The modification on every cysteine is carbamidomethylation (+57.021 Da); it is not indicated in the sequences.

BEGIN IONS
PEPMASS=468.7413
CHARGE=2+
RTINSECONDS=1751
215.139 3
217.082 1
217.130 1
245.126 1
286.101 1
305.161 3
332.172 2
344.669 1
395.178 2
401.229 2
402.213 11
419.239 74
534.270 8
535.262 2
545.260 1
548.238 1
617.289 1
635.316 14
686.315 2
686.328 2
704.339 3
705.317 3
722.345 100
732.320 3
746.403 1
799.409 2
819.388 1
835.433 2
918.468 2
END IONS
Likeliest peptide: TLSTDPFR
Assignment confidence: 99%
Runners-up: n/a
Mods: none
Chemical formula: C41H65N11O14
Calculated mass: 935.4712 Da
Precursor error: -3.4 ppm
Intensity explained: 90%
Backbone bonds with an ion: 5 of 7
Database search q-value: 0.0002
From protein: Organic solvent resistance transport system permease (CCNA_03809, A0A0H3CEF2)
Organism: Caulobacter vibrioides
Measured neutral mass: 935.468 Da
Stretches of unproven order: P6-R8
Marked peaks:
m/z 215.139: b(2)
m/z 217.082: internal TD
m/z 245.126: internal PF
m/z 305.161: y(2)-NH3
m/z 401.229: y(3)-H2O
m/z 402.213: y(3)-NH3
m/z 419.239: y(3)
m/z 534.270: y(4)
m/z 635.316: y(5)
m/z 704.339: y(6)-H2O
m/z 705.317: y(6)-NH3
m/z 722.345: y(6)
m/z 835.433: y(7)

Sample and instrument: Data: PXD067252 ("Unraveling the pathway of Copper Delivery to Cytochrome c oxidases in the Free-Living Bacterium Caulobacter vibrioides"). The analysed material came from Caulobacter vibrioides NA1000. Sample details: strain: NA1000; material: whole cells. Digestion was done with trypsin. The peptides were measured on timsTOF Pro.